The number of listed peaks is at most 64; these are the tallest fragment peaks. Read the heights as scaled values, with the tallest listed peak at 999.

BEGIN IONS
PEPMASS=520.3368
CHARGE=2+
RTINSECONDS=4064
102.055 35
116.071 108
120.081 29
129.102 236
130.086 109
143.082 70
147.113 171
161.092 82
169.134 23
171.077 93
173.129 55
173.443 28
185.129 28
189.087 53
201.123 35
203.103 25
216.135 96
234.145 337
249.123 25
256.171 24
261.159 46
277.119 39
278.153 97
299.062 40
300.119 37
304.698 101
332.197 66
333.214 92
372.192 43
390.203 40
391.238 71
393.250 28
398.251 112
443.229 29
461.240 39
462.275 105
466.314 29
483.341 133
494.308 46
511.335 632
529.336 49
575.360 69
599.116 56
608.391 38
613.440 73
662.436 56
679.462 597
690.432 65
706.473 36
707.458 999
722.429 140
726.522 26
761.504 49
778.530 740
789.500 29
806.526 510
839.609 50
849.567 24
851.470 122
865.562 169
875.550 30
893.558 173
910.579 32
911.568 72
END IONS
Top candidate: RIQLPVVSK
P(correct): 99%
Other candidates: none found
PTMs: none
Chemical formula: C47H86N14O12
Monoisotopic mass: 1038.6550 Da
Precursor mass error: +3.9 ppm
Matched intensity: 71%
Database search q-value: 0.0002
Protein's organism: Homo sapiens
Measured neutral mass: 1038.659 Da
Stretches of unproven order: R1-Q3
Assigned peaks:
| m/z | ion |
|---|---|
| 147.113 | y1 |
| 234.145 | y2 |
| 333.214 | y3 |
| 529.336 | y5 |
| 398.251 | b3 |
| 511.335 | b4 |
| 256.171 | b4++ |
| 608.391 | b5 |
| 304.698 | b5++ |
| 707.458 | b6 |
| 806.526 | b7 |
| 893.558 | b8 |
| 129.102 | y1-H2O |
| 130.086 | y1-NH3 |
| 216.135 | y2-H2O |
| 494.308 | b4-NH3 |
| 690.432 | b6-NH3 |
| 789.500 | b7-NH3 |
| 875.550 | b8-H2O |
| 483.341 | a4 |
| 679.462 | a6 |
| 778.530 | a7 |
| 865.562 | a8 |

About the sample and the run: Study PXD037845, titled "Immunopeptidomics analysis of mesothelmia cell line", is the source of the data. Sample origin: Homo sapiens. The workflow contained no protease digestion step. The instrument was Orbitrap Fusion.